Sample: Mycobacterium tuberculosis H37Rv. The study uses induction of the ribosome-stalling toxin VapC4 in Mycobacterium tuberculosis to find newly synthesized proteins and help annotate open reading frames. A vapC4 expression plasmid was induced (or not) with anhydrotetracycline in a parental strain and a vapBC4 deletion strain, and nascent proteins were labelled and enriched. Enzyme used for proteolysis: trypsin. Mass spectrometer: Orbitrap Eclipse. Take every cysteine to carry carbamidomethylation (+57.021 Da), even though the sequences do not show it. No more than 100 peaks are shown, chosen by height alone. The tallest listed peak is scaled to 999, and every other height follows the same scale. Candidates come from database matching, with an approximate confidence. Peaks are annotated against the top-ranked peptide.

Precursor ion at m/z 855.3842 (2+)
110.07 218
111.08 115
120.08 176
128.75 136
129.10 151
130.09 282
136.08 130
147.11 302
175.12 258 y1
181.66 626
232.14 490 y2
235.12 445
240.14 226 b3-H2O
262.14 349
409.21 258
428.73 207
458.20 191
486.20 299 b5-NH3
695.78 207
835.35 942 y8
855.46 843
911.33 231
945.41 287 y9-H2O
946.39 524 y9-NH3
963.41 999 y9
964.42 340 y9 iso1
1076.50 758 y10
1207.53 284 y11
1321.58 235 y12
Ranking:
1) LSGMNMIQGSETNDGR - highly likely, 90%
Theoretical neutral mass: 1708.7509 Da
Mass error: +1.7 ppm
Backbone bonds with an ion: 7 of 15
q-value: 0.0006
Source protein: Immunity factor for TNT (Rv3902c, O05443)
Position in protein: 17-32
Taxon: Mycobacterium tuberculosis
Neutral mass: 1708.754 Da